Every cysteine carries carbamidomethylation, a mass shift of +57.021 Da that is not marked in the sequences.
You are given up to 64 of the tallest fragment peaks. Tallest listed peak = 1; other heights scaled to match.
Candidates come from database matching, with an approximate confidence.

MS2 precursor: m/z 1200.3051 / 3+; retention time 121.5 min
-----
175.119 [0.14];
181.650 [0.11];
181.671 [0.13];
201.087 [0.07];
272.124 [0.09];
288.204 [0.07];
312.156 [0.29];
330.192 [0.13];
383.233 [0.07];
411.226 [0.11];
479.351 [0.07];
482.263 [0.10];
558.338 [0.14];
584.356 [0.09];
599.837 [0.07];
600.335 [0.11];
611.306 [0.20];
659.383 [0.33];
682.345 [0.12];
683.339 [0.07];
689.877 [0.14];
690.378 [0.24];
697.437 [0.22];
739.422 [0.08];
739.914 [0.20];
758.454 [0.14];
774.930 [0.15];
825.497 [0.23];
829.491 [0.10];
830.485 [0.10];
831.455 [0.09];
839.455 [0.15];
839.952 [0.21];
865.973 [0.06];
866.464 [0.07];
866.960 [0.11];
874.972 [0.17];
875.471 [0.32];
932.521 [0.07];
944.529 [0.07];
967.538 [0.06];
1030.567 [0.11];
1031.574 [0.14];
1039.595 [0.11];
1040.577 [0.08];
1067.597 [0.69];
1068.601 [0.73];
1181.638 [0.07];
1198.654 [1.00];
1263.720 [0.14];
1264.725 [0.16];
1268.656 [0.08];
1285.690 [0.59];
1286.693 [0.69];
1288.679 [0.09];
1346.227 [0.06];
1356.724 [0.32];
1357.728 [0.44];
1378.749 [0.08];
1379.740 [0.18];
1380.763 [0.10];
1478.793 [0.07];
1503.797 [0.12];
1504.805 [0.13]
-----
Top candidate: RLNSLLQGGQPVDVAEAIAYFASPASNAVTGNVIR - 0.99
PTMs: none
Molecular formula: C158H256N46O50
Calculated monoisotopic mass: 3597.8903 Da
Precursor error: +0.9 ppm
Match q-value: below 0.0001
Protein match: 3-oxoacyl-[acyl-carrier-protein] reductase [NADH] (fabG4, I6Y778)
Residues: 411-445
Precursor neutral mass: 3597.893 Da
Stretches of unproven order: R1-L5, G8-Q10, P11-V12, V14-A15, I18-Y20, P24-A25, S26-N27, G31-V33
Ions assigned:
- y(12), 1198.654
- b(10) 13C, 1068.601
- y(13) 13C, 1286.693
- b(10), 1067.597
- y(13), 1285.690
- y(14) 13C, 1357.728
- y(6), 659.383
- y(14), 1356.724
- b(17)^2+ 13C, 875.471
- int. PVD, 312.156
- b(7), 825.497
- b(6), 697.437
- b(16)^2+ 13C, 839.952
- int. PVDVAE, 611.306
- b(17)^2+, 874.972
- b(12) 13C, 1264.725
- b(15)^2+, 774.930
- b(16)^2+, 839.455
- y(5), 558.338
- y(7), 758.454
- b(13)^2+, 689.877
- y(10) 13C, 1031.574
- y(1), 175.119
- b(12), 1263.720
- y(15) 13C, 1504.805
- y(15), 1503.797
- y(10), 1030.567
- b(17)-NH3^2+ 13C, 866.960
- int. PVDV, 411.226
- y(12)^2+ 13C, 600.335
- int. PVDVA, 482.263
- y(8), 829.491
- int. AEA, 272.124
- b(5), 584.356
- b(13), 1378.749
- y(13)-NH3, 1268.656
- y(12)-NH3, 1181.638
- y(2), 288.204
- b(17)-NH3^2+, 866.464
- y(12)^2+, 599.837
- int. AE, 201.087
- b(17)-H2O^2+, 865.973

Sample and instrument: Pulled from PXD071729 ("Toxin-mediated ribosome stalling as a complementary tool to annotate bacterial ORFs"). The sample was sourced from Mycobacterium tuberculosis H37Rv. The enzyme used for digestion was trypsin. Run on Orbitrap Eclipse.